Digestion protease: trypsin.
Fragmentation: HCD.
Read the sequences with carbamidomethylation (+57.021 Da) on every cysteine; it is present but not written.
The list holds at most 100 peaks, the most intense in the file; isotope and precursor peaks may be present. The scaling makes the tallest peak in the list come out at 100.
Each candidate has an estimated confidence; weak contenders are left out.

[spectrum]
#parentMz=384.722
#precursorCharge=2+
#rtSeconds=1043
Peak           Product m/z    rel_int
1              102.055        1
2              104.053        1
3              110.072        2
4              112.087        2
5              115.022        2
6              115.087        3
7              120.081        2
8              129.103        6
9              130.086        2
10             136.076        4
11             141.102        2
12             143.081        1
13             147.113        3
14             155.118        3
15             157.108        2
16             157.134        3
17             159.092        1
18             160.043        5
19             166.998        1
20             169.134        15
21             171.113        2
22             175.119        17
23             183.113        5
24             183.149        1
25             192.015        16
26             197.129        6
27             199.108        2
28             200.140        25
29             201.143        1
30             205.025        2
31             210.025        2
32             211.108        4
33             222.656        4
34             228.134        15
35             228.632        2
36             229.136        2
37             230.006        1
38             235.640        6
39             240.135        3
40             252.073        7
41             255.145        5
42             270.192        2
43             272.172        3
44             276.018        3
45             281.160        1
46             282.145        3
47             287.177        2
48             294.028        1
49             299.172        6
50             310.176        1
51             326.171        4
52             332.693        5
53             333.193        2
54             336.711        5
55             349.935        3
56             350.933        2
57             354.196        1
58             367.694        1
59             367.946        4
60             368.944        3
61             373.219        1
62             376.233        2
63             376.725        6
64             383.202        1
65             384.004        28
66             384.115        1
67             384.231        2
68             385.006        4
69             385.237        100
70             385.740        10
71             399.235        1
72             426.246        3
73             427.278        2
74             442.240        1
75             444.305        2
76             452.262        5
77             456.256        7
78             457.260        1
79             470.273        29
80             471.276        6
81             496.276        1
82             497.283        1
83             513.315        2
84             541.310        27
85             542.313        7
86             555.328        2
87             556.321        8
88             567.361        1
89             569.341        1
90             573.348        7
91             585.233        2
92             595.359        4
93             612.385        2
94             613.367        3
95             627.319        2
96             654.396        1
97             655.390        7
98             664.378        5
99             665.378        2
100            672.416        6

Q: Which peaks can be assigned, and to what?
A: 175.119 [y1 +R], 272.172 [y2 +P], 373.219 [y3 +T], 470.273 [y4 +P], 235.640 [y4++], 541.310 [y5 +A], 654.396 [y6 +L], 228.134 [b2 +NL], 299.172 [b3 +A], 157.108 [y1-H2O], 255.145 [y2-NH3], 452.262 [y4-H2O], 211.108 [b2-NH3], 281.160 [b3-H2O], 282.145 [b3-NH3], 200.140 [a2], 112.087 [immonium R-NH3], 201.143 [a2 13C], 229.136 [b2 13C], 471.276 [y4 13C], 542.313 [y5 13C]

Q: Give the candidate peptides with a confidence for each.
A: NLAPTPR [99%]

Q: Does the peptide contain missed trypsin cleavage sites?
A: There are none.